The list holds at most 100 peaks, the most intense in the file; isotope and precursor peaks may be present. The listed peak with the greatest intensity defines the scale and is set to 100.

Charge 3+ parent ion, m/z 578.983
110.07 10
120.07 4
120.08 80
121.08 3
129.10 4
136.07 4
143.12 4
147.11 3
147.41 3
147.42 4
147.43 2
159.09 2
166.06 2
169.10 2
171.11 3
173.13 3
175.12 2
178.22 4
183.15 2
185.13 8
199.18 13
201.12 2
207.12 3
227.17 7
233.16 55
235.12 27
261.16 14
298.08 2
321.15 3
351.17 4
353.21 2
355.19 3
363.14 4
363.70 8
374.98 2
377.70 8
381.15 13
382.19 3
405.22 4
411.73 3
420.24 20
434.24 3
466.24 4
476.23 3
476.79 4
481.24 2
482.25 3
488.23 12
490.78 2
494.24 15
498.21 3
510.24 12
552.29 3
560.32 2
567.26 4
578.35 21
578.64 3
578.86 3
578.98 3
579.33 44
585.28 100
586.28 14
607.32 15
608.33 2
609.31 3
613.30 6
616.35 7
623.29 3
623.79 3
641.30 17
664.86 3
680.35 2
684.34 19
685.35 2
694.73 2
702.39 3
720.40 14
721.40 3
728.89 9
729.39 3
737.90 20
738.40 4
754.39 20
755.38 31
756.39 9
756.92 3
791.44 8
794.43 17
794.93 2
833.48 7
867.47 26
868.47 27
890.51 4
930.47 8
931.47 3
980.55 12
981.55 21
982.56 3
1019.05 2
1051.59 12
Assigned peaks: 110.07 immonium H | 120.08 immonium F | 121.08 immonium F M+1 | 143.12 internal AV-CO | 171.11 internal AV | 185.13 internal LA | 199.18 internal LL-CO | 207.12 internal PH-CO | 227.17 internal LL | 233.16 a2 | 235.12 internal PH | 261.16 b2 | 321.15 b5++ | 351.17 y4 | 363.14 internal ENH-H2O | 377.70 b6++ | 381.15 internal ENH | 382.19 internal PHF | 405.22 internal AVPH | 434.24 b7++ | 488.23 y5 | 490.78 b8++ | 494.24 internal LENH | 510.24 internal PHFGA | 578.98 p+++ | 585.28 y6 | 586.28 y6 M+1 | 613.30 a5 | 616.35 y12++ | 623.29 b5-H2O | 641.30 b5 | 664.86 y13-NH3++ | 684.34 y7 | 685.35 y7 M+1 | 728.89 y14-H2O++ | 729.39 y14-H2O++ M+1 | 737.90 y14++ | 738.40 y14++ M+1 | 754.39 b6 | 755.38 y8 | 756.39 y8 M+1 | 794.43 y15++ | 794.93 y15++ M+1 | 867.47 b7 | 868.47 y9 | 980.55 b8 | 981.55 y10 | 982.56 y10 M+1 | 1051.59 b9
Interpretation: FLENHLLLAVPHFGAG (0.99)
Molecular formula: C83H123N21O20
Calculated mass: 1733.9253 Da
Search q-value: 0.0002
Order not shown by the fragments: E3-N4, F13-G16

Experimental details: Synthetic tryptic peptides representing human proteins were made in pools of about 1,000 peptides and measured by LC-MS/MS. Runs differ by peptide pool and by fragmentation method (HCD, CID, ETD, EThCD), to build a spectral library for deep-learning spectrum prediction. The sample: run type: standard; material: synthetic tryptic peptide pool. Note that the data were acquired on Orbitrap Fusion ETD with HCD fragmentation. Material: synthetic peptides.